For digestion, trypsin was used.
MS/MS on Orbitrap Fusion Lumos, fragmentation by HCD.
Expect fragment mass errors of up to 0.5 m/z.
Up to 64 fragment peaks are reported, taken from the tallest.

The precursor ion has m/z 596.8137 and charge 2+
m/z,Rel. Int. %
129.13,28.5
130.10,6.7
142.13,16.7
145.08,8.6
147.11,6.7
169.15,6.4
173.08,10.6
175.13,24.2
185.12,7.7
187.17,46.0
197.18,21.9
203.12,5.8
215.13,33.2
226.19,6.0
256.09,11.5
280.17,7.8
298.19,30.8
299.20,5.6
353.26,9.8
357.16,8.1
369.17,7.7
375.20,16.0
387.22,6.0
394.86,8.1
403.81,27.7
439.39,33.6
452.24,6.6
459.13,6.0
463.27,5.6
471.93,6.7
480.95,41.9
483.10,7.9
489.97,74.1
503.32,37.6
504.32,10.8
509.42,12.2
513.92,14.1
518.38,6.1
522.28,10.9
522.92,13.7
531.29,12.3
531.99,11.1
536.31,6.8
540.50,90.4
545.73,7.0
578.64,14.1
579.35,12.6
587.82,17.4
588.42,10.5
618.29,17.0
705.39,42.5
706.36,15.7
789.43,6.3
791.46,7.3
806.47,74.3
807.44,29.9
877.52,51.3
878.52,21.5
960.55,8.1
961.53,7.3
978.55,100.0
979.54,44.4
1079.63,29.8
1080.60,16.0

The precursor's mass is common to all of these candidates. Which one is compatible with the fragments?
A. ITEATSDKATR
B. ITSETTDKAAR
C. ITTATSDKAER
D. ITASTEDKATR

Result: C, ITTATSDKAER. Ion matches (b and y): 8 for A, 9 for B, 17 for C and 8 for D.

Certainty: confident
Fragment ions: {"y1": 175.13, "y3": 375.20, "y4": 503.32, "y5": 618.29, "y6": 705.39, "y6(2+)": 353.26, "y7": 806.47, "y7(2+)": 403.81, "y8": 877.52, "y8(2+)": 439.39, "y9": 978.55, "y9(2+)": 489.97, "y10": 1079.63, "y10(2+)": 540.50, "b2": 215.13, "b4": 387.22, "y3-H2O": 357.16, "y7-NH3": 789.43, "y7-H2O(2+)": 394.86, "y9-H2O": 960.55, "y10-H2O(2+)": 531.29, "b2-H2O": 197.18, "b3-H2O": 298.19, "b4-H2O": 369.17, "a2": 187.17, "prec-H2O(2+)": 587.82, "y4+i": 504.32, "y6+i": 706.36, "y7+i": 807.44, "y8+i": 878.52, "y9+i": 979.54, "y10+i": 1080.60}